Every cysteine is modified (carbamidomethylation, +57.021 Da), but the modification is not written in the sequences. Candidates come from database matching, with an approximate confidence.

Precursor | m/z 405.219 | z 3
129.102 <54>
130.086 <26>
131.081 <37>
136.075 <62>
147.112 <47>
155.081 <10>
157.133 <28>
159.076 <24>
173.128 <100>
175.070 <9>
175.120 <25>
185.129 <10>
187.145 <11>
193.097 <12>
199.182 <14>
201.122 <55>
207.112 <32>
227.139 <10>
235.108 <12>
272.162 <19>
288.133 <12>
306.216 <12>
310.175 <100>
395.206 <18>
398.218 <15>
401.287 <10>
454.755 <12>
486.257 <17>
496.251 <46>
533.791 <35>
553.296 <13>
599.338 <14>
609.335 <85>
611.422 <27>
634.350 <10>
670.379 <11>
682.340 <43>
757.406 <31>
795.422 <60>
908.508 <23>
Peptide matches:
- FSALLEKDYK: 99%
Modified residues: none | Molecular formula: C57H88N12O17 | Calculated monoisotopic mass: 1212.6390 Da | Bond coverage: 8 of 9 | Neutral mass: 1212.635 Da | Stretches of unproven order: K7-D8
Matched peaks: y1 +K at 147.112; y2 +Y at 310.175; y4 +KD at 553.296; y5 +E at 682.340; y6 +L at 795.422; y6(2+) at 398.218; y7 +L at 908.508; y7(2+) at 454.755; y9(2+) +SA at 533.791; b2 +FS at 235.108; y1-18 at 129.102; y1-17 at 130.086; b3-18 at 288.133; a2 at 207.112; int. SA-28 at 131.081; int. AL-28 at 157.133; int. SA at 159.076; int. AL at 185.129; int. SAL at 272.162; int. LEKD at 486.257; immonium Y at 136.075

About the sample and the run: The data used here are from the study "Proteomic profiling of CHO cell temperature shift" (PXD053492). Species of origin: Cricetulus griseus. Conditions of this sample: strain: CHO-K1 (monoclonal antibody producing); material: cells; medium: SFM-II; treatment: 37 °C (no shift). The digestion used trypsin. Acquired on Orbitrap Eclipse with HCD.